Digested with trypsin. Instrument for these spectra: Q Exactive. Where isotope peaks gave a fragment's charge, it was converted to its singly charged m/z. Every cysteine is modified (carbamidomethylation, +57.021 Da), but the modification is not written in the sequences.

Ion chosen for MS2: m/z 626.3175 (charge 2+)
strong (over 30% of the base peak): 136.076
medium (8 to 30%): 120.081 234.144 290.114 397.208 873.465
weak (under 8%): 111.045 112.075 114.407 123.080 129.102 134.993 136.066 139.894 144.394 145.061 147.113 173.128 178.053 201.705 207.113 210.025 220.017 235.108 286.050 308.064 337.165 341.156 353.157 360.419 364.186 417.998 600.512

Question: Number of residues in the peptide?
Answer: It has 11 residues.

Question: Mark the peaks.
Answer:
147.113	y1 +K
234.144	y2 +S
397.208	y3 +Y
873.465	y7
145.061	b2 +GS
129.102	y1-H2O
290.114	b3-H2O
207.113	internal YA-CO
235.108	internal YA
364.186	internal SLY
136.076	imm(Y)

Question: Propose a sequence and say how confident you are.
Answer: GSYASLYLYSK, firm, 99%